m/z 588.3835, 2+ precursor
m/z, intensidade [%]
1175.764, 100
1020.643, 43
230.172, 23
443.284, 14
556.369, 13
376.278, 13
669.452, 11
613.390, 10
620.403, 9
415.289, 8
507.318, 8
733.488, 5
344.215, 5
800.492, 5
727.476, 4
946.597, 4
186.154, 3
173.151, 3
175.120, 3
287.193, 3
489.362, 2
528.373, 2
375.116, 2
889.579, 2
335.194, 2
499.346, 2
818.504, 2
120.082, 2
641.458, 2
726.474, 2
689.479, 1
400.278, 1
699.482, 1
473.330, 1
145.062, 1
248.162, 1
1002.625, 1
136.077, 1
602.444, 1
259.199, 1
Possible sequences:
* [TMT6plex]-GGVILMK[TMT6plex] - confident, 99%
Mods: a TMT 6/10/11-plex tag on the N-terminus and a TMT 6/10/11-plex tag on K7 | Theoretical neutral mass: 1174.7513 Da | Source protein: Serine hydroxymethyltransferase (glyA, Q0K7W0) | Location: 237-243 | Protein's organism: Cupriavidus necator | Order taken from the database: none
Ions assigned:
* 230.172 = whole tag
* 259.199 = a1+
* 287.193 = b1+
* 344.215 = b2+
* 376.278 = y1+
* 415.289 = a3+
* 443.284 = b3+
* 507.318 = y2+
* 528.373 = a4+
* 556.369 = b4+
* 620.403 = y3+
* 641.458 = a5+
* 669.452 = b5+
* 733.488 = y4+
* 800.492 = b6+
* 889.579 = y6+
* 1175.764 = precursor+

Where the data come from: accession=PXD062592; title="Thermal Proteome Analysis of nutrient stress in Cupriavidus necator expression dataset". Origin (species): Cupriavidus necator H16. Sample conditions: strain: H16; material: cells. The digest was prepared with trypsin. Note that the instrument was Q Exactive. Where isotope peaks gave a fragment's charge, it was converted to its singly charged m/z.